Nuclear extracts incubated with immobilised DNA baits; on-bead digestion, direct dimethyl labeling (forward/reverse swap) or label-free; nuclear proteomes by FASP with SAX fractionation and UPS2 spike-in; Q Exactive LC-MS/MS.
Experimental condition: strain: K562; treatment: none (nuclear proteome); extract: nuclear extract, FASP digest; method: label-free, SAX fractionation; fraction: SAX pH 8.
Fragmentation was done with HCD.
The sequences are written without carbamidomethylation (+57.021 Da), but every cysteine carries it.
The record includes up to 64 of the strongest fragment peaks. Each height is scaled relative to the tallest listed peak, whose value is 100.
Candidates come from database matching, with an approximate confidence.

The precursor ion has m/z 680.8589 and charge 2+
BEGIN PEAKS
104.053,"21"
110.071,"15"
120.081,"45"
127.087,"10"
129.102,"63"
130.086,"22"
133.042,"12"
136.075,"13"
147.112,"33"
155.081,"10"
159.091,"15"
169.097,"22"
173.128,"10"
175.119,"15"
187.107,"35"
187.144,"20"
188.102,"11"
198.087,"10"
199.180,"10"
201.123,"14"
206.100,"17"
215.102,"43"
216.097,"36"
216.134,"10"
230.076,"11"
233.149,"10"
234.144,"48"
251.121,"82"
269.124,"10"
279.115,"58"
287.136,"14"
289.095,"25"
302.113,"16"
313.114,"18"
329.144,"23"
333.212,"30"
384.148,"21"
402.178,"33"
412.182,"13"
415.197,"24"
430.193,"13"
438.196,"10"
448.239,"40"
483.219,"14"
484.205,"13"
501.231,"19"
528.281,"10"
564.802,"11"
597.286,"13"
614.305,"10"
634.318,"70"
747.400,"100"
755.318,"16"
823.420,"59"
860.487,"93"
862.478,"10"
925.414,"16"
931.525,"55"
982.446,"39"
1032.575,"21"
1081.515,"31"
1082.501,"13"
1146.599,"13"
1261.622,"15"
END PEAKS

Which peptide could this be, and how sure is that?
  VDNTAIIWDVSK (99%)

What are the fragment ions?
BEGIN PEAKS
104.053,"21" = ?
110.071,"15" = ?
120.081,"45" = ?
127.087,"10" = ?
129.102,"63" = y1-H2O
130.086,"22" = y1-NH3
133.042,"12" = ?
136.075,"13" = ?
147.112,"33" = y1
155.081,"10" = ?
159.091,"15" = imm. W
169.097,"22" = ?
173.128,"10" = ?
175.119,"15" = ?
187.107,"35" = a2
187.144,"20" = ?
188.102,"11" = NT-CO internal
198.087,"10" = NT-H2O internal
199.180,"10" = ?
201.123,"14" = ?
206.100,"17" = ?
215.102,"43" = b2
216.097,"36" = NT internal
216.134,"10" = y2-H2O
230.076,"11" = DN internal
233.149,"10" = ?
234.144,"48" = y2
251.121,"82" = ?
269.124,"10" = NTA-H2O internal
279.115,"58" = ?
287.136,"14" = NTA internal
289.095,"25" = ?
302.113,"16" = WD internal
313.114,"18" = ?
329.144,"23" = b3
333.212,"30" = y3
384.148,"21" = ?
402.178,"33" = ?
412.182,"13" = b4-H2O
415.197,"24" = IWD internal
430.193,"13" = b4
438.196,"10" = ?
448.239,"40" = y4
483.219,"14" = b5-H2O
484.205,"13" = b5-NH3
501.231,"19" = b5
528.281,"10" = IIWD internal
564.802,"11" = y10-H2O++
597.286,"13" = b6-NH3
614.305,"10" = b6
634.318,"70" = y5
747.400,"100" = y6
755.318,"16" = ?
823.420,"59" = ?
860.487,"93" = y7
862.478,"10" = ?
925.414,"16" = ?
931.525,"55" = y8
982.446,"39" = ?
1032.575,"21" = y9
1081.515,"31" = ?
1082.501,"13" = ?
1146.599,"13" = y10
1261.622,"15" = ?
END PEAKS

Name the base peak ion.
m/z 747.400 is labelled y6, which refers to the last 6 residues (IWDVSK), charge 1+.

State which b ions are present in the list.
b2, b3, b4, b5 and b6.

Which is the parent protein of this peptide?
Chromatin assembly factor 1 subunit B (CHAF1B, Q13112), residues 149 to 160.